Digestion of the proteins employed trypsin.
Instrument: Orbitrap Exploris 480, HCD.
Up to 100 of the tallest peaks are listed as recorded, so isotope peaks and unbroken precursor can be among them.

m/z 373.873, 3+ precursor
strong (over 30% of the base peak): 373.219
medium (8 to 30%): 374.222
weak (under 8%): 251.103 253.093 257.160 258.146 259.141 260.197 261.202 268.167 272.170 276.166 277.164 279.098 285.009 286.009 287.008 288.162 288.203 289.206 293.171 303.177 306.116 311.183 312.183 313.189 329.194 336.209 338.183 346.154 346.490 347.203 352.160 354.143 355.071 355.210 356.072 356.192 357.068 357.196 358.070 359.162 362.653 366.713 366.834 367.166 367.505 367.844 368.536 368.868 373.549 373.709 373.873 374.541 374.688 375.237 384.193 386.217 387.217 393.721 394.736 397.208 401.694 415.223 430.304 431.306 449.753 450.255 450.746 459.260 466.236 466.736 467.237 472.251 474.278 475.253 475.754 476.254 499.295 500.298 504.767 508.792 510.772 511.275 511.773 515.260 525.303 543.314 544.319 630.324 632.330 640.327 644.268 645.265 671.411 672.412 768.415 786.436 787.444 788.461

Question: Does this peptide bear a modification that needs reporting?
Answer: No, none.

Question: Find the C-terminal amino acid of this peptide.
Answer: Lysine, K.

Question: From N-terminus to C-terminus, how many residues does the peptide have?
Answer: Length: 10 residues.

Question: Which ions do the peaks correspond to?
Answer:
543.31	y5
671.41	y6 +K
336.21	y6++
786.44	y7 +D
393.72	y7++
475.25	y8++ +Y
510.77	y9++ +A
258.15	y2-H2O
525.30	y5-H2O
373.87	precursor+++
268.17	int. PGL
397.21	int. PGLE
475.75	y8++ isotope
476.25	y8++ 2nd isotope
511.28	y9++ isotope
511.77	y9++ 2nd isotope
544.32	y5 isotope
672.41	y6 isotope
787.44	y7 isotope

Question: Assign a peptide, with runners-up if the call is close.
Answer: VAYDKPGLEK (99%)

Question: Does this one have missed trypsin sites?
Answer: Zero.

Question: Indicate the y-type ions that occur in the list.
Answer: y5, y6, y7, y8 and y9.